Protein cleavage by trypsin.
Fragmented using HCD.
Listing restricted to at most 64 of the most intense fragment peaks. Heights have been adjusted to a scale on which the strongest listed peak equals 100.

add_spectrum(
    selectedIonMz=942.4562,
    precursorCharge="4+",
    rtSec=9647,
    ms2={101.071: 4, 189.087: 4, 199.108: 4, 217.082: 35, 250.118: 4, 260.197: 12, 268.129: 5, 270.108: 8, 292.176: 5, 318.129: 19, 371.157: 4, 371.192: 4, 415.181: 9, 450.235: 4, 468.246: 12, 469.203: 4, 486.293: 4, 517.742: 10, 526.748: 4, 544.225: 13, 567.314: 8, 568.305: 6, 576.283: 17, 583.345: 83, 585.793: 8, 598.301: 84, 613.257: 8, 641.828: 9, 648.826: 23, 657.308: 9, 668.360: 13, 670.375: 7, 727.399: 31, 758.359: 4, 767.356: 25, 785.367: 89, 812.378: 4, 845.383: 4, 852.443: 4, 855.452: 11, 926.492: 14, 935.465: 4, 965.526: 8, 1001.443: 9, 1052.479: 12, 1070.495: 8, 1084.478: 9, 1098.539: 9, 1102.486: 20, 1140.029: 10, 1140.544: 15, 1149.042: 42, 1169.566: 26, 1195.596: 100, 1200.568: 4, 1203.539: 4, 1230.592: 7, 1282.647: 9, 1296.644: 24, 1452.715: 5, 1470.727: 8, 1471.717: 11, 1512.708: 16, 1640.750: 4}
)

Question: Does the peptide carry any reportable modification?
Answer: No.

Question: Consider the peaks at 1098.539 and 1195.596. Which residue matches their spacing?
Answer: With a residue mass of 97.053, proline (P) matches the gap of 97.057.

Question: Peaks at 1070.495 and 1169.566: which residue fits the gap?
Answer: Taking the difference yields 99.071, in agreement with valine (V), residue mass 99.068.

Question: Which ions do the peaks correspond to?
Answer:
y2	260.197
y4	486.293
y5	583.345
y5^2	292.176
y6	670.375
y7	727.399
y8	855.452
y9	926.492
y11	1098.539
y12	1195.596
y12^2	598.301
y13	1296.644
y13^2	648.826
y15	1512.708
y22^2	1149.042
b2	217.082
b3	318.129
b4	415.181
b8	785.367
b11	1070.495
b12	1169.566
b13	1282.647
b15	1470.727
y16-17^2	812.378
y22-18^2	1140.029
b8-18	767.356
b11-18	1052.479
b15-18	1452.715
a2	189.087
internal-TP	199.108
internal-PGD	270.108
internal-TPGD	371.157
internal-EIQ	371.192
internal-PPSSV	468.246
internal-PGDAQ	469.203
internal-PSTEE	544.225
internal-PSTEEI	657.308
Imm-Q	101.071

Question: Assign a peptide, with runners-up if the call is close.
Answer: TDTPPSSVPTSVISTPSTEEIQSETPGDAQGSPPELK (prob. 0.99)

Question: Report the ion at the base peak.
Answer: The peak at m/z 1195.596 belongs to y12, i.e. the last 12 residues (PGDAQGSPPELK), charge 1+.

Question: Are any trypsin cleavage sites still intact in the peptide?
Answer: Missed sites: 0.

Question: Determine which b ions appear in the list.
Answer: b2, b3, b4, b8, b11, b12, b13 and b15.

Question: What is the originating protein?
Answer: Chromatin assembly factor 1 subunit B (CHAF1B, Q13112), residues 507 to 543.